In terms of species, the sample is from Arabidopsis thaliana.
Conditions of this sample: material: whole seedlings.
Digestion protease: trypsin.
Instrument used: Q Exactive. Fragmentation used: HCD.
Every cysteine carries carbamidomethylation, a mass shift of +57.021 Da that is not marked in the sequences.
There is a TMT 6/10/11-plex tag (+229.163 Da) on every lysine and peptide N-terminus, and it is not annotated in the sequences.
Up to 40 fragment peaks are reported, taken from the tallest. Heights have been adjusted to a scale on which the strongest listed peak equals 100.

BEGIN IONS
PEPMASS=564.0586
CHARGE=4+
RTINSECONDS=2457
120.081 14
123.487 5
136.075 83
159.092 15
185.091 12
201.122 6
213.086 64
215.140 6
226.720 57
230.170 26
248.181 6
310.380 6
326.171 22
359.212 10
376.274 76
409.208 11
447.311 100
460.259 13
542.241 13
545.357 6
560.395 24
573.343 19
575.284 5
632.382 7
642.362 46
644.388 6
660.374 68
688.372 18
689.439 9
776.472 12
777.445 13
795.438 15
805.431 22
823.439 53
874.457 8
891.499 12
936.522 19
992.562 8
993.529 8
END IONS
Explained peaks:
447.311  y2
136.075  immonium Y
376.274  y1
660.374  b4
213.086  PD internal
823.439  b5
642.362  b4-H2O
230.170  intact tag
560.395  y3
805.431  b5-H2O
326.171  LPD internal
936.522  b6
573.343  b3
795.438  a5
542.241  PDLTD internal
460.259  b2
891.499  y6
185.091  PD-CO internal
776.472  y5
359.212  b1
689.439  y4
632.382  a4
215.140  TL internal
201.122  LS internal
Peptide candidates: {"ETLSYLPDLTDSELAK": "very high"}
Elemental formula: C95[13C]8H167N19[15N]2O34; Calculated monoisotopic mass: 2252.2193 Da; Precursor error: -6.2 ppm; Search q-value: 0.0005; Specificity: one end was not made by the enzyme